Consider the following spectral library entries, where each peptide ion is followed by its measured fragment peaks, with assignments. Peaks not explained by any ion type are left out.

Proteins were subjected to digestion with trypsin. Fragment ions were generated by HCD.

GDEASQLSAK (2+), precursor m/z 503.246
84.081 <16%> <imm. K-NH3>
86.096 <27%> <imm. L/I>
102.055 <22%> <imm. E>
129.102 <51%> <y1-H2O>
130.086 <29%> <y1-NH3>
145.061 <26%> <a2>
147.112 <100%> <y1>
173.055 <55%> <b2>
218.150 <32%> <y2>
302.098 <20%> <b3>
305.182 <27%> <y3>
418.266 <16%> <y4>
546.322 <15%> <y5>
633.357 <67%> <y6>
704.393 <55%> <y7>
833.438 <19%> <y8>
P(correct): 99%

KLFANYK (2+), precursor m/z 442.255
84.080 <32%> <imm. K-NH3>
86.096 <100%> <imm. L/I>
120.080 <7%> <imm. F>
129.101 <49%> <y1-H2O>
130.085 <10%> <y1-NH3>
136.075 <14%> <imm. Y>
147.112 <17%> <y1>
310.174 <8%> <y2>
642.324 <27%> <y5>
737.398 <18%> <b6>
755.408 <16%> <y6>
P(correct): 95%

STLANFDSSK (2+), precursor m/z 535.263
86.095 <51%> <imm. L/I>
129.101 <19%> <y1-H2O>
147.112 <34%> <y1>
161.091 <36%> <a2>
171.075 <12%> <b2-H2O>
189.086 <34%> <b2>
235.108 <17%> <FD-CO internal>
263.102 <27%> <FD internal>
284.162 <40%> <b3-H2O>
302.172 <10%> <b3>
321.175 <14%> <y3>
436.209 <9%> <y4>
526.254 <16%> <precursor-H2O++>
583.273 <19%> <y5>
697.315 <61%> <y6>
768.351 <100%> <y7>
881.436 <69%> <y8>
P(correct): 99%